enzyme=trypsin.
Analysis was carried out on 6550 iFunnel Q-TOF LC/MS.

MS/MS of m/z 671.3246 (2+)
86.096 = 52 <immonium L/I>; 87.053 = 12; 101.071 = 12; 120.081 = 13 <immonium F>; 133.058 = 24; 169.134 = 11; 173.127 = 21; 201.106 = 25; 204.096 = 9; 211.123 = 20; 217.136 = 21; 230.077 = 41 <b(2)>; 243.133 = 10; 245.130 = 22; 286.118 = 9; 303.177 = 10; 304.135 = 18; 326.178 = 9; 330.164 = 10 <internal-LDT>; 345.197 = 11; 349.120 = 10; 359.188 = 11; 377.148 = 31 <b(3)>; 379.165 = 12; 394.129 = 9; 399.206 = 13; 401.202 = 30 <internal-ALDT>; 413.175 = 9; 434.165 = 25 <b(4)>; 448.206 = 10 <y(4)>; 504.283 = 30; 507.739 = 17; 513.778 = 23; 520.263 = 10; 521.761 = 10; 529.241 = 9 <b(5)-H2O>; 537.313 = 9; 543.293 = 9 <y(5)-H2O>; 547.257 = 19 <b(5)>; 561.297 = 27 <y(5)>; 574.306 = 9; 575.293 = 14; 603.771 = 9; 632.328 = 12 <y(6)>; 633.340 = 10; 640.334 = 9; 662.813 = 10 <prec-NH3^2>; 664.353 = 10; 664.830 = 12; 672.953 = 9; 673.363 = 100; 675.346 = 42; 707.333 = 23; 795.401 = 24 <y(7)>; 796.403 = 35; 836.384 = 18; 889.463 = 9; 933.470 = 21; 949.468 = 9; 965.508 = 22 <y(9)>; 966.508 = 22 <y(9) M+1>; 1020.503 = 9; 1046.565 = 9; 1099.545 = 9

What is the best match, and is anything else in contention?
1. NDFGIYALDTGR (prob. 90%)